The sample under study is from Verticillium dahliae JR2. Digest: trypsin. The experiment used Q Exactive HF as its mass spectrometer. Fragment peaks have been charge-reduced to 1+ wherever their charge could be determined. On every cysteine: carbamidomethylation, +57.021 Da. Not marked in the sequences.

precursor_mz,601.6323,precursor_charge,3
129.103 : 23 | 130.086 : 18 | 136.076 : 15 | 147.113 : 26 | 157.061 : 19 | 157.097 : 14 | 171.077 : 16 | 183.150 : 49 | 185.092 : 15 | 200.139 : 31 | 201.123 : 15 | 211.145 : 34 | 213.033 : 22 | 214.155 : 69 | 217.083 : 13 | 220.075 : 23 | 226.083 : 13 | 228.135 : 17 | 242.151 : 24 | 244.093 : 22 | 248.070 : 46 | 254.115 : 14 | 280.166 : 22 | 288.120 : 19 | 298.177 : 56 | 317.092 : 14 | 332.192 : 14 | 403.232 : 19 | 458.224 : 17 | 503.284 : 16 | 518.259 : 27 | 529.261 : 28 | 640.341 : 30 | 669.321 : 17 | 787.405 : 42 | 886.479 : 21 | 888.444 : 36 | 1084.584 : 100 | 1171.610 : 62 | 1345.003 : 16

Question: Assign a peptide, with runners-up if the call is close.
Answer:
* SCSSPLSPTVFHNLEK 99%

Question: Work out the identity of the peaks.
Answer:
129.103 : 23 [y1-H2O] | 130.086 : 18 [y1-NH3] | 136.076 : 15 [unassigned] | 147.113 : 26 [y1] | 157.061 : 19 [unassigned] | 157.097 : 14 [unassigned] | 171.077 : 16 [unassigned] | 183.150 : 49 [unassigned] | 185.092 : 15 [unassigned] | 200.139 : 31 [unassigned] | 201.123 : 15 [unassigned] | 211.145 : 34 [unassigned] | 213.033 : 22 [unassigned] | 214.155 : 69 [unassigned] | 217.083 : 13 [unassigned] | 220.075 : 23 [a2] | 226.083 : 13 [unassigned] | 228.135 : 17 [unassigned] | 242.151 : 24 [unassigned] | 244.093 : 22 [unassigned] | 248.070 : 46 [b2] | 254.115 : 14 [unassigned] | 280.166 : 22 [int. SPL-H2O] | 288.120 : 19 [unassigned] | 298.177 : 56 [int. SPL] | 317.092 : 14 [b3-H2O] | 332.192 : 14 [unassigned] | 403.232 : 19 [unassigned] | 458.224 : 17 [unassigned] | 503.284 : 16 [y4] | 518.259 : 27 [unassigned] | 529.261 : 28 [unassigned] | 640.341 : 30 [y5] | 669.321 : 17 [unassigned] | 787.405 : 42 [y6] | 886.479 : 21 [y7] | 888.444 : 36 [unassigned] | 1084.584 : 100 [y9] | 1171.610 : 62 [y10] | 1345.003 : 16 [unassigned]

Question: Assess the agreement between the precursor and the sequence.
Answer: Calculated m/z: 601.6296; error: +4.5 ppm.

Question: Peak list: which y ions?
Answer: y1, y4, y5, y6, y7, y9 and y10.